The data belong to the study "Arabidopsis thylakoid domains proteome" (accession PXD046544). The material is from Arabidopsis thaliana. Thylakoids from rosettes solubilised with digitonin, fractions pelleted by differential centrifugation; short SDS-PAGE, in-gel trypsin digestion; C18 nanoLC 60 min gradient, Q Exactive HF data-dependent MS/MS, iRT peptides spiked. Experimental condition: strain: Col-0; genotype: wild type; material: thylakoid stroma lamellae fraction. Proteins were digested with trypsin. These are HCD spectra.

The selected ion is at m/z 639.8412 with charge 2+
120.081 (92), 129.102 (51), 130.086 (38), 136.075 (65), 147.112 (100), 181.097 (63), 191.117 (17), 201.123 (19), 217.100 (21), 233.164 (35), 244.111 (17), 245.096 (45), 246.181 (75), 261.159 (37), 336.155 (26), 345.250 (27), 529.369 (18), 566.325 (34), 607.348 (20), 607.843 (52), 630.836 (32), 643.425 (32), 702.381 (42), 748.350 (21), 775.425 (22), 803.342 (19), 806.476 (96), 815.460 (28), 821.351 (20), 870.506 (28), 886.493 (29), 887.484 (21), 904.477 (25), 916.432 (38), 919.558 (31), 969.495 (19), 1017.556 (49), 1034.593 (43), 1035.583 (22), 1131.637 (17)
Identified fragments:
147.112	y1+ +K
246.181	y2+ +V
345.250	y3+ +V
529.369	y5+ +AL
806.476	y7+ +YN
919.558	y8+ +I
1034.593	y9+ +N[Deamidated]
1131.637	y10+ +P
566.325	y10++
245.096	b2+ +M[Oxidation]P
821.351	b7+
129.102	y1-H2O+
130.086	y1-NH3+
1017.556	y9-NH3+
181.097	b2-CH4SO+
803.342	b7-H2O+
916.432	b8-H2O+
217.100	a2+
607.843	parent-CH4SO++
630.836	parent-H2O++
136.075	Imm-Y
Call: M[Oxidation]PN[Deamidated]IYNALVVK
Certainty: 0.99
Elemental formula: C58H95N13O17S; Precursor error: -0.9 ppm; Explained intensity: 63%; Backbone bonds with an ion: 9 of 10; Source protein: ATP synthase subunit beta, chloroplastic (atpB, P19366); Organism: Arabidopsis thaliana; Neutral mass: 1277.668 Da